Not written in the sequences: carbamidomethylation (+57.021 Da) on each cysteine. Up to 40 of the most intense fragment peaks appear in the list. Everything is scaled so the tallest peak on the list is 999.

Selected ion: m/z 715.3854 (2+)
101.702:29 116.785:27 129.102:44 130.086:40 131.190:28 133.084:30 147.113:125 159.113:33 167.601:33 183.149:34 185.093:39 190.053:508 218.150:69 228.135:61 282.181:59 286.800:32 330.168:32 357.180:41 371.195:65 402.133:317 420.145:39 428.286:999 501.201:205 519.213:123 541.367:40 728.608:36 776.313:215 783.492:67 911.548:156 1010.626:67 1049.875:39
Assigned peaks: y(4)+ at 428.286, b(1)+ at 190.053, b(3)-H2O+ at 402.133, b(6)+ at 776.313, b(4)-H2O+ at 501.201, y(8)+ at 911.548, y(1)+ at 147.113, b(4)+ at 519.213, y(2)+ at 218.150, y(9)+ at 1010.626, y(7)+ at 783.492, internal QEL at 371.195, internal VQ at 228.135, internal PLA at 282.181, y(1)-H2O+ at 129.102, internal VQE at 357.180, y(1)-NH3+ at 130.086, y(5)+ at 541.367, b(3)+ at 420.145, internal ETV at 330.168
Peptide: [Acetyl]-M[Oxidation]ETVQELIPLAK, 99%
Modified residues: acetylation on the N-terminus and oxidation on M1
Chemical formula: C63H108N14O21S
Calculated mass: 1428.7534 Da
Error: +2.0 ppm
Share of listed intensity explained: 90%
Cleavages seen: 9 of 11
Species: Homo sapiens
Stretches of unproven order: E2-T3, P9-L10

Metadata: The sample was obtained from Homo sapiens. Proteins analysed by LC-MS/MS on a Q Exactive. The sample: method: Q Exactive, LC-MS/MS. Cleaved with trypsin. Fragmentation was carried out by HCD.